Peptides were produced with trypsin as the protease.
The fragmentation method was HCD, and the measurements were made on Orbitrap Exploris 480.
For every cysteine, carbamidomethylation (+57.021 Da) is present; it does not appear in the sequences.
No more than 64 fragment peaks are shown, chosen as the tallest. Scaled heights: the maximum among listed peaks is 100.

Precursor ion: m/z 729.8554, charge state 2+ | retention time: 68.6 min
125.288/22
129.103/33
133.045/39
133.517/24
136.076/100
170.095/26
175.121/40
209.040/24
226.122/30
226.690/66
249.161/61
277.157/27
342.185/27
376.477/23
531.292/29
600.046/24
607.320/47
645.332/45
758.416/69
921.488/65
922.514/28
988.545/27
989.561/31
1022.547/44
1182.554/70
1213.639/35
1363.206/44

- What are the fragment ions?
  175.121 y1 +R, 531.292 y4 +VQE, 645.332 y5 +N, 758.416 y6 +I, 921.488 y7 +Y, 1022.547 y8 +T, 1182.554 y9 +C, 277.157 b2 +YI, 249.161 a2, 133.045 immonium C(cam), 136.076 immonium Y

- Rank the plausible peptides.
  YICTYINVQER [almost certain]